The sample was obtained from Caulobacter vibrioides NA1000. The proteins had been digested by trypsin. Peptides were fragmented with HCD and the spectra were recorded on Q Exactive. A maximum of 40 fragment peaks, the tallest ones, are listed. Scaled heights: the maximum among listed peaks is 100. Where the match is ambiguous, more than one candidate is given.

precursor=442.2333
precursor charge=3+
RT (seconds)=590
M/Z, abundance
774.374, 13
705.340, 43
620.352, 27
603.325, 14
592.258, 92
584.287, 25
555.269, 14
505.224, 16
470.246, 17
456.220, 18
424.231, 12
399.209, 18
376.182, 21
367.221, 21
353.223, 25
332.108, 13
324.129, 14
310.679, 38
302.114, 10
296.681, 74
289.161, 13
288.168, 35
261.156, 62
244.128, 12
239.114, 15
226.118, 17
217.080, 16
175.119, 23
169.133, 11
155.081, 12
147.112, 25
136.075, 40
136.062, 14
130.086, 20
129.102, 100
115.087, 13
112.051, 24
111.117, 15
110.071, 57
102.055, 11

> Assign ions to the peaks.
mz,ion
102.055,Imm-E
110.071,Imm-H
129.102,y1-H2O
130.086,y1-NH3
147.112,y1
155.081,internal GP
217.080,internal SE
239.114,internal TH
244.128,y2-NH3
261.156,y2
310.679,b6++
332.108,internal SED
367.221,b7++
376.182,y3
424.231,b4
505.224,y4
592.258,y5
603.325,b6-NH3
620.352,b6
705.340,y6

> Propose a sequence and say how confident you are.
KTHGPVLSEDNK (confident)
Another precursor seems to contribute: RQGGANAPTHDQIENR/4 at m/z 441.72, with y1 175.119, y2 289.161, b4 399.209, b5 470.246, b6 584.287, y6 774.374